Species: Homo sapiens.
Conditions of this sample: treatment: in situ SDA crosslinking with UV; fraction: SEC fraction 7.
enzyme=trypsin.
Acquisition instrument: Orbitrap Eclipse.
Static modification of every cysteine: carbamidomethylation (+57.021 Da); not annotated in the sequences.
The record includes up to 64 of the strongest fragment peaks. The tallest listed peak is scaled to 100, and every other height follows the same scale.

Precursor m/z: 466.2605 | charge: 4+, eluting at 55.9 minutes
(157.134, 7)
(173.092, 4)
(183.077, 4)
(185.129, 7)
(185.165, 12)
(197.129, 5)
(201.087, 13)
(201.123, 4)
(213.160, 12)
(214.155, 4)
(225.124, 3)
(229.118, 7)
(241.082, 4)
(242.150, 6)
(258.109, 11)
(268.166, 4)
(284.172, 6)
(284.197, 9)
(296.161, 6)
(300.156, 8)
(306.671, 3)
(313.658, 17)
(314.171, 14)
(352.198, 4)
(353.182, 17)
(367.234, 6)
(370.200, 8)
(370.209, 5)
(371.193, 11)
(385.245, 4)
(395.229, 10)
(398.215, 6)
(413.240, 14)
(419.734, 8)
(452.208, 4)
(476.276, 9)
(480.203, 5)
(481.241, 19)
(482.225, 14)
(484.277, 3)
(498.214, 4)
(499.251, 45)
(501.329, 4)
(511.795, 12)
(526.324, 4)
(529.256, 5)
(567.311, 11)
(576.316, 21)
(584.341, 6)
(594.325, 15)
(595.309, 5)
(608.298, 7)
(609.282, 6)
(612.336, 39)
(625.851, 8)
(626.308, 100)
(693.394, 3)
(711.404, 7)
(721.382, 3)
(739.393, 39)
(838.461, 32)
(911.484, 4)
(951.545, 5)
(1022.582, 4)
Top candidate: QIQELVEAIVLPMNHK
Certainty: 99%
Not ruled out: none in contention
Modifications: none; Theoretical neutral mass: 1861.0132 Da; Matched intensity: 91%; Cleavages seen: 13 of 15; Precursor neutral mass: 1861.013 Da; Residues whose order the peaks leave open: Q1-I2, H15-K16
Interpreted peaks:
(157.134, 7) "internal-AI-CO"
(173.092, 4) "internal-EA-CO"
(183.077, 4) "internal-EA-H2O"
(185.129, 7) "internal-AI"
(185.165, 12) "internal-LV-CO"
(197.129, 5) "?"
(201.087, 13) "internal-EA"
(201.123, 4) "internal-VE-CO"
(213.160, 12) "internal-LV"
(214.155, 4) "a2"
(225.124, 3) "b2-NH3"
(229.118, 7) "internal-VE"
(241.082, 4) "?"
(242.150, 6) "b2"
(258.109, 11) "internal-QE"
(268.166, 4) "?"
(284.172, 6) "y2"
(284.197, 9) "internal-AIV"
(296.161, 6) "internal-EAI-H2O"
(300.156, 8) "internal-VEA"
(306.671, 3) "?"
(313.658, 17) "y5^2"
(314.171, 14) "internal-EAI"
(352.198, 4) "b3-H2O"
(353.182, 17) "b3-NH3"
(367.234, 6) "?"
(370.200, 8) "y6^2"
(370.209, 5) "b3"
(371.193, 11) "internal-IQE"
(385.245, 4) "?"
(395.229, 10) "?"
(398.215, 6) "y3"
(413.240, 14) "internal-LVEA"
(419.734, 8) "y7^2"
(452.208, 4) "?"
(476.276, 9) "y8^2"
(480.203, 5) "internal-PMNH"
(481.241, 19) "b4-H2O"
(482.225, 14) "b4-NH3"
(484.277, 3) "internal-IQEL"
(498.214, 4) "?"
(499.251, 45) "b4"
(501.329, 4) "?"
(511.795, 12) "y9^2"
(526.324, 4) "?"
(529.256, 5) "y4"
(567.311, 11) "y10-H2O^2"
(576.316, 21) "y10^2"
(584.341, 6) "a5"
(594.325, 15) "b5-H2O"
(595.309, 5) "b5-NH3"
(608.298, 7) "?"
(609.282, 6) "y5-NH3"
(612.336, 39) "b5"
(625.851, 8) "y11^2"
(626.308, 100) "y5"
(693.394, 3) "b6-H2O"
(711.404, 7) "b6"
(721.382, 3) "?"
(739.393, 39) "y6"
(838.461, 32) "y7"
(911.484, 4) "b8"
(951.545, 5) "y8"
(1022.582, 4) "y9"